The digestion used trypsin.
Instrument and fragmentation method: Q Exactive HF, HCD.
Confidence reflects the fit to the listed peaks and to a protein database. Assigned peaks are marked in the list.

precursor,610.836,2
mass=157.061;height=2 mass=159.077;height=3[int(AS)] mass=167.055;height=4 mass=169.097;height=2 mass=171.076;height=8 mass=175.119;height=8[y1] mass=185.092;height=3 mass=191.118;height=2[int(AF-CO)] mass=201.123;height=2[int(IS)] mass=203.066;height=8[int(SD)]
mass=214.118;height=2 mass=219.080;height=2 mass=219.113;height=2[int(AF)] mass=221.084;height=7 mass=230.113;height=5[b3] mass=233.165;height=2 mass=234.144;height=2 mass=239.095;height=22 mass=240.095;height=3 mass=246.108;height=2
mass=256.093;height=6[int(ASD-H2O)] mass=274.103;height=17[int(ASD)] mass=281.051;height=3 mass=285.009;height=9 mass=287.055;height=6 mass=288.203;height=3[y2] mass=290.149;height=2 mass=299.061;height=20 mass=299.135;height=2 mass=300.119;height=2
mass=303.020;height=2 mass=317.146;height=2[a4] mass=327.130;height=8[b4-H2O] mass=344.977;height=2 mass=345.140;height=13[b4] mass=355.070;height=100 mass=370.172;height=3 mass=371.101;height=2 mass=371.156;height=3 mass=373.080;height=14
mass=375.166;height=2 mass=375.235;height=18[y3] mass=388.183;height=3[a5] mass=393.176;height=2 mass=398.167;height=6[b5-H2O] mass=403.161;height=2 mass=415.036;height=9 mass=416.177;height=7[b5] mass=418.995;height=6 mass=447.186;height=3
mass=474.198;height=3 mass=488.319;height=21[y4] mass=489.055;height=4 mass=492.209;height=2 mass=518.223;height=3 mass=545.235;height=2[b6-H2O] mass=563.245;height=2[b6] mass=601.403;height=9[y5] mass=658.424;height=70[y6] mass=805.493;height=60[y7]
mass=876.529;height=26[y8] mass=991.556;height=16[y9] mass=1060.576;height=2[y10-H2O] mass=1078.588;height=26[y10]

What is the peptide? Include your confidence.
1. AASDAFGLISIR | 99%

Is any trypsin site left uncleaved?
No, none.

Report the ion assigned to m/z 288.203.
m/z: 288.203 | Ion: y2 | Description: the last 2 residues (IR), charge 1+